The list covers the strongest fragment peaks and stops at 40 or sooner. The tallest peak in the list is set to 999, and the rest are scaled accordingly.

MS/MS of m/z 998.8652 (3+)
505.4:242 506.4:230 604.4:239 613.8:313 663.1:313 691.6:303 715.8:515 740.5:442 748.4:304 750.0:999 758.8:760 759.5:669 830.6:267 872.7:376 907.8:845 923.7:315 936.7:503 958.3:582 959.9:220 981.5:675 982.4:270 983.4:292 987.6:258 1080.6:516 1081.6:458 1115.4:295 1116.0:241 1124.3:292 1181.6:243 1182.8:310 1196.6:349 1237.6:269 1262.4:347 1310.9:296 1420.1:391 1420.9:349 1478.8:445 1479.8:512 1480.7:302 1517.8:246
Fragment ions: y2 +EK[TMT6plex] at 505.4, y3 +V at 604.4, y5 +GS at 748.4, y7 +ST at 936.7, y9 +SG at 1080.6, y10 +T at 1181.6, y12^2 +EA at 691.6, y13 +P at 1478.8, b3 +[TMT6plex]-NEK[TMT6plex] at 830.6, b10^2 at 758.8, b13^2 +PEA at 907.8, b14^2 +T at 958.3, b18^2 at 1124.3, b18-H2O^2 or b18-NH3^2 at 1115.4, y13 13C at 1479.8
Matches: {"[TMT6plex]-NEK[TMT6plex]PTQSVSSPEATSGSTGSVEK[TMT6plex]": "90%"}
Theoretical neutral mass: 2993.5762 Da

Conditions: Origin (species): Homo sapiens. Experimental condition: fraction: 18. Digestion was done with trypsin. Which instrument and fragmentation? Orbitrap Fusion Lumos and CID. Fragments were measured at unit resolution, so match them within 0.5 m/z.